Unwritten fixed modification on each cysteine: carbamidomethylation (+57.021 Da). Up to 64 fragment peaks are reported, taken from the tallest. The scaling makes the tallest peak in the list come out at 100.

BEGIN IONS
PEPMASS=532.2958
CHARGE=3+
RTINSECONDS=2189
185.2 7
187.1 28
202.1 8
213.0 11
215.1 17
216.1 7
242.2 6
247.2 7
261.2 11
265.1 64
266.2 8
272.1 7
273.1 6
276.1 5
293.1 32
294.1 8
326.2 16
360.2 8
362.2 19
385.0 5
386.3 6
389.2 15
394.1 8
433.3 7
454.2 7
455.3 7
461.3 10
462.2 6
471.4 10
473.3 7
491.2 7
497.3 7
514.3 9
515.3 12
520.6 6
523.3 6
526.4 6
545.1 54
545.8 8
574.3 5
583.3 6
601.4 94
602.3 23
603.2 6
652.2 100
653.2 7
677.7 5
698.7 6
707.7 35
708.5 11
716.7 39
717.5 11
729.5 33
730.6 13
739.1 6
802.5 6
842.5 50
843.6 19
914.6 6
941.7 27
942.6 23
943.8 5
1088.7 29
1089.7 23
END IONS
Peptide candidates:
1. YETLFVLKPDLEK [99%]
Elemental formula: C76H119N15O22 | Precursor mass error: +0.1 ppm | Bonds covered: 9 of 12 | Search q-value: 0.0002 | Precursor neutral mass: 1593.866 Da | Residues whose order the peaks leave open: P9-D10, L11-K13
Fragment annotation:
m/z 265.1: a2
m/z 293.1: b2
m/z 389.2: y3
m/z 394.1: b3
m/z 471.4: y8++
m/z 545.1: y9++
m/z 583.3: y5-H2O
m/z 601.4: y5
m/z 602.3: y5 iso1
m/z 652.2: y11++
m/z 716.7: y12++
m/z 729.5: y6
m/z 730.6: y6 iso1
m/z 842.5: y7
m/z 843.6: y7 iso1
m/z 941.7: y8
m/z 1088.7: y9
m/z 1089.7: y9 iso1

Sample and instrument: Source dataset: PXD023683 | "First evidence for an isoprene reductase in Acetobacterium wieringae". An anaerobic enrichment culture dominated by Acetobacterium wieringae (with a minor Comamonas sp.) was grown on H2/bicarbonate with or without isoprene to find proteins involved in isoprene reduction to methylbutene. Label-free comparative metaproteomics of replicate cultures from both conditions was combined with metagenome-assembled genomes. Recorded for this sample: organism: enrichment culture (Acetobacterium wieringae and Comamonas sp.); material: cells; medium: H2/bicarbonate minimal medium; treatment: isoprene; time: 10 days. Protease used: trypsin. Which instrument and fragmentation? Orbitrap Fusion Lumos and HCD. Fragment masses are of low resolution, good to about 0.5 m/z.